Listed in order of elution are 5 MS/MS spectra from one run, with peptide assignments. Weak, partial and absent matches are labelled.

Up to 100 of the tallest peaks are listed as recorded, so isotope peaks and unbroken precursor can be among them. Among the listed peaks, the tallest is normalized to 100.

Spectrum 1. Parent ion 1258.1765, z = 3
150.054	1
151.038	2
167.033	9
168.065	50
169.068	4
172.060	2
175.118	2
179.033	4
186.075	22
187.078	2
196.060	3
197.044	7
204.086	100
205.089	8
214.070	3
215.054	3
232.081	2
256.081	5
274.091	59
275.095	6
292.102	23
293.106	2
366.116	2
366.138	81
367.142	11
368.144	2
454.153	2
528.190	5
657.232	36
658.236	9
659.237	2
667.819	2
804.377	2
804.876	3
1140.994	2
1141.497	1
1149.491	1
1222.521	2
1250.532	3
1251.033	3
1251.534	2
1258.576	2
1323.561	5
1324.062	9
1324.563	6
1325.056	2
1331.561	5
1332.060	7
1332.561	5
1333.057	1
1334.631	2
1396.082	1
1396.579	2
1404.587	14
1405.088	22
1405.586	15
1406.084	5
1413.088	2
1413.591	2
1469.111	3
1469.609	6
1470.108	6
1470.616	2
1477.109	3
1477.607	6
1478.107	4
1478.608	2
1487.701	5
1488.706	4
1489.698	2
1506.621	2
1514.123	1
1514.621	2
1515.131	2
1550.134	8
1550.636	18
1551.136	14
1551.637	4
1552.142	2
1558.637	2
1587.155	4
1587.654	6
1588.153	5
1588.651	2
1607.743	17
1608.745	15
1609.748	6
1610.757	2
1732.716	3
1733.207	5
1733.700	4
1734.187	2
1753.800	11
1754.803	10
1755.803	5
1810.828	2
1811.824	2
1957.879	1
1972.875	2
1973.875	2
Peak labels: nothing assigned
ID: no peptide assigned

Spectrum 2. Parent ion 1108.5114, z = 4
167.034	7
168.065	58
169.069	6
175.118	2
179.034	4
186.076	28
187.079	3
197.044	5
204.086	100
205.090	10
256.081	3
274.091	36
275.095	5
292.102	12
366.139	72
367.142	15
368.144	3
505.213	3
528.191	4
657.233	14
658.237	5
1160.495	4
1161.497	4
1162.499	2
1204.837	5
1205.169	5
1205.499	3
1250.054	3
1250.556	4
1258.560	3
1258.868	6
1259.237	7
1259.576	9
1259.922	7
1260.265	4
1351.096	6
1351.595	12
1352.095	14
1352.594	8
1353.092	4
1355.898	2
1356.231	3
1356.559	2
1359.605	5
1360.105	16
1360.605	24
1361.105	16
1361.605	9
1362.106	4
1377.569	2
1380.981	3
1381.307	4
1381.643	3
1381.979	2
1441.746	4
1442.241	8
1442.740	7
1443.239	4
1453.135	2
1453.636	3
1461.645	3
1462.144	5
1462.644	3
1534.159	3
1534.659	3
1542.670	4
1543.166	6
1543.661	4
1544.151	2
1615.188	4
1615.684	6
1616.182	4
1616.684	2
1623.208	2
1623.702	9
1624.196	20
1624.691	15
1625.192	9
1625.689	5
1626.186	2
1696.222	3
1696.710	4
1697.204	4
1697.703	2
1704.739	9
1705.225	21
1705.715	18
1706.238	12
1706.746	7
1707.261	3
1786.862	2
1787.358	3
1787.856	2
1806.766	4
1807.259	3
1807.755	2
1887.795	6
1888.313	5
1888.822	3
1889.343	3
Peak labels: nothing assigned
ID: not identified

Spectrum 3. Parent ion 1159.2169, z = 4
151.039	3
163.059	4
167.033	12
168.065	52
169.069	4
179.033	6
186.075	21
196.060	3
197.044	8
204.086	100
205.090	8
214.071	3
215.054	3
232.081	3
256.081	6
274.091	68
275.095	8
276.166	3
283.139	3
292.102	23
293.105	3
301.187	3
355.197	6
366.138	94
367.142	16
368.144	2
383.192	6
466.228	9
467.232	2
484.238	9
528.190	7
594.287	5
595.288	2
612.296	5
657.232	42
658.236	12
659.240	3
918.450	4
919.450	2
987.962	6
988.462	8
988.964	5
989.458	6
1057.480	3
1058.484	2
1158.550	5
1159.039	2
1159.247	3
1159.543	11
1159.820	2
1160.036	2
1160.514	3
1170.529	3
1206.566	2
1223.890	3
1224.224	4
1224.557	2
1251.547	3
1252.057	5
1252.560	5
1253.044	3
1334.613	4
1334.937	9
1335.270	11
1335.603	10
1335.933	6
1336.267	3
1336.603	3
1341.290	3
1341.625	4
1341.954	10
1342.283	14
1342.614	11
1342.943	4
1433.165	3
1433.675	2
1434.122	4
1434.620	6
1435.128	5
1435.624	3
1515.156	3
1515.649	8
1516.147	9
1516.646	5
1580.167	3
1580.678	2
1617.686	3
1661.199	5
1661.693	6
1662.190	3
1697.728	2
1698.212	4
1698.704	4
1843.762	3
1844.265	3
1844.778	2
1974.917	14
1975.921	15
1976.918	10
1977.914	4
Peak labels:
y2 +TR	276.166
b9	1057.480
HexNAc-2H2O	168.065
HexNAc-H2O	186.075
HexNAc	204.086
NeuAc-H2O	274.091
NeuAc	292.102
HexHexNAc	366.138
Hex2HexNAc	528.190
HexHexNAcNeuAc	657.232
Y1^2	987.962
Y3^2	1170.529
Y4^2	1251.547
Y1	1974.917
HexNAc-2H2O 13C	169.069
HexNAc 13C	205.090
NeuAc-H2O 13C	275.095
NeuAc 13C	293.105
HexHexNAc 13C	367.142
HexHexNAc 13C2	368.144
HexHexNAcNeuAc 13C	658.236
HexHexNAcNeuAc 13C2	659.240
Y1^2 13C	988.462
Y1^2 13C2	988.964
Y1^2 13C3	989.458
b9 13C	1058.484
Y4^2 13C	1252.057
Y4^2 13C2	1252.560
Y1 13C	1975.921
Y1 13C2	1976.918
Y1 13C3	1977.914
ID: VC(cam)QDC(cam)PLLAPLN(HexNAc5Hex6NeuAc3)DTR selected as M+1 (0.90)
Mods: carbamidomethylation on C2, carbamidomethylation on C5 and an N-glycan of composition HexNAc5Hex6NeuAc3 on N12
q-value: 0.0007

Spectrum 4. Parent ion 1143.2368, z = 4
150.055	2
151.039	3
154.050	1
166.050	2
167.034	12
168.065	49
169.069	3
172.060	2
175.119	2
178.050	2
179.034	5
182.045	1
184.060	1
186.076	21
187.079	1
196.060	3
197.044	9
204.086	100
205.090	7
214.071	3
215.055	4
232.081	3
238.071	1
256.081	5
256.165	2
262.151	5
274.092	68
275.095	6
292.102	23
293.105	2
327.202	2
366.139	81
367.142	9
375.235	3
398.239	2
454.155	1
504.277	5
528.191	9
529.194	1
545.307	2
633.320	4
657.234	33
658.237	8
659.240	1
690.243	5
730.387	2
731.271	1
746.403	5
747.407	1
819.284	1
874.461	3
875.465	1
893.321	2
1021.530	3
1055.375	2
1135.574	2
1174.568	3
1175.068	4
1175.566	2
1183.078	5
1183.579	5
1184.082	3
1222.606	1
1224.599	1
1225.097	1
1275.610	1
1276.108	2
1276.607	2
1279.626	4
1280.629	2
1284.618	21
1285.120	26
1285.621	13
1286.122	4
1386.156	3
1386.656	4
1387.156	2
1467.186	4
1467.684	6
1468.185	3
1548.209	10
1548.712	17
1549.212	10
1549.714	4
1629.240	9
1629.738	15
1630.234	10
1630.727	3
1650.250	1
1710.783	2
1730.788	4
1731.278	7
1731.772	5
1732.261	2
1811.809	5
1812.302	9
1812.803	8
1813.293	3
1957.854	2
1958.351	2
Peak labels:
y1 +R	175.119
y2 +S	262.151
y3 +I	375.235
y4 +E	504.277
y5 +E	633.320
y6 +L	746.403
y7 +Q	874.461
y8 +F	1021.530
y9 +N	1135.574
y10 +S	1222.606
y11 +G	1279.626
b3 +AAL	256.165
b4 +A	327.202
b5 +A	398.239
b6 +F	545.307
b8 +NA	730.387
HexNAc-2H2O	168.065
HexNAc-H2O	186.076
HexNAc	204.086
NeuAc-H2O	274.092
NeuAc	292.102
HexHexNAc	366.139
Hex2HexNAc	528.191
HexHexNAcNeuAc	657.234
Y0^2	1183.078
Y1^2	1284.618
Y2^2	1386.156
Y3^2	1467.186
Y4^2	1548.209
Y5^2	1629.240
HexNAc-2H2O 13C	169.069
HexNAc-H2O 13C	187.079
HexNAc 13C	205.090
NeuAc-H2O 13C	275.095
NeuAc 13C	293.105
HexHexNAc 13C	367.142
Hex2HexNAc 13C	529.194
HexHexNAcNeuAc 13C	658.237
HexHexNAcNeuAc 13C2	659.240
y6 13C	747.407
y7 13C	875.465
Y0^2 13C	1183.579
Y0^2 13C2	1184.082
y11 13C	1280.629
Y1^2 13C	1285.120
Y1^2 13C2	1285.621
Y1^2 13C3	1286.122
Y2^2 13C	1386.656
Y2^2 13C2	1387.156
Y3^2 13C	1467.684
Y3^2 13C2	1468.185
Y4^2 13C	1548.712
Y4^2 13C2	1549.212
Y4^2 13C3	1549.714
Y5^2 13C	1629.738
Y5^2 13C2	1630.234
Y5^2 13C3	1630.727
ID: AALAAFNAQNN(HexNAc4Hex5NeuAc2)GSNFQLEEISR (0.90)
Mods: an N-glycan of composition HexNAc4Hex5NeuAc2 on N11
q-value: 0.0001

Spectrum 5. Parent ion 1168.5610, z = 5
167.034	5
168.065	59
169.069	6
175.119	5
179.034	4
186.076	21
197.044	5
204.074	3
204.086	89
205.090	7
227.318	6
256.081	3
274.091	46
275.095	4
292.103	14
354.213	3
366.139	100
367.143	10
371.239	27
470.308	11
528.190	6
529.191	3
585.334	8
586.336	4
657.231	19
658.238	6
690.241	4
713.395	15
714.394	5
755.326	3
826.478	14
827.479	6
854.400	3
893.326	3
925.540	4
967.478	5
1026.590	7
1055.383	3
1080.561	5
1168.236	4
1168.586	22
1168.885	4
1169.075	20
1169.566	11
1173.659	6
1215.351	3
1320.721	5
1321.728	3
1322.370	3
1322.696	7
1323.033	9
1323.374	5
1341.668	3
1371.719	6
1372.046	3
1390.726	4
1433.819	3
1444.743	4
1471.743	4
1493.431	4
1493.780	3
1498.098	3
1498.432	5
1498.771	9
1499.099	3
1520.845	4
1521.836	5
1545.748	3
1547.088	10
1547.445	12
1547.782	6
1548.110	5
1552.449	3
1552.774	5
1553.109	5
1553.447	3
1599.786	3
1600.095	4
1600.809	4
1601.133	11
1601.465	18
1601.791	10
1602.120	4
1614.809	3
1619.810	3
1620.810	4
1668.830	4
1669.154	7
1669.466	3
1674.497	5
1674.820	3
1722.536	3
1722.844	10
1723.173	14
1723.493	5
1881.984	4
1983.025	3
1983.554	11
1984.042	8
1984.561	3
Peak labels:
y1 +R	175.119
y3 +PV	371.239
y4 +V	470.308
y5 +D	585.334
y6 +Q	713.395
y7 +L	826.478
y8 +V	925.540
y9 +T	1026.590
y10 +F	1173.659
y11 +F	1320.721
y12 +L	1433.819
y13 +S	1520.845
b7	755.326
b8 +V	854.400
b9 +L	967.478
b10 +I	1080.561
b13 +YLD	1471.743
y3-NH3	354.213
b17-H2O	1881.984
HexNAc-2H2O	168.065
HexNAc-H2O	186.076
HexNAc	204.086
NeuAc-H2O	274.091
NeuAc	292.103
HexHexNAc	366.139
Hex2HexNAc	528.190
HexHexNAcNeuAc	657.231
Y1^3	1322.370
Y4^3	1498.098
Y1^2	1983.025
HexNAc-2H2O 13C	169.069
HexNAc 13C	205.090
NeuAc-H2O 13C	275.095
HexHexNAc 13C	367.143
Hex2HexNAc 13C	529.191
y5 13C	586.336
HexHexNAcNeuAc 13C	658.238
y6 13C	714.394
y7 13C	827.479
y11 13C	1321.728
Y1^3 13C	1322.696
Y1^3 13C2	1323.033
Y1^3 13C3	1323.374
Y4^3 13C	1498.432
Y4^3 13C2	1498.771
Y4^3 13C3	1499.099
y13 13C	1521.836
ID: TEVSSNHVLIYLDKVSN(HexNAc4Hex6NeuAc1)QTLSLFFTVLQDVPVR selected as M+1 (0.90)
Mods: an N-glycan of composition HexNAc4Hex6NeuAc1 on N17
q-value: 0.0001

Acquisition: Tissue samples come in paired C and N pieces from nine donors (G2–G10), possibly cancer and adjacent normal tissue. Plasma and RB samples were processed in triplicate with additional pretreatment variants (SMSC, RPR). Recorded for this sample: material: plasma. Proteins were digested with trypsin. Method used for fragmentation: HCD.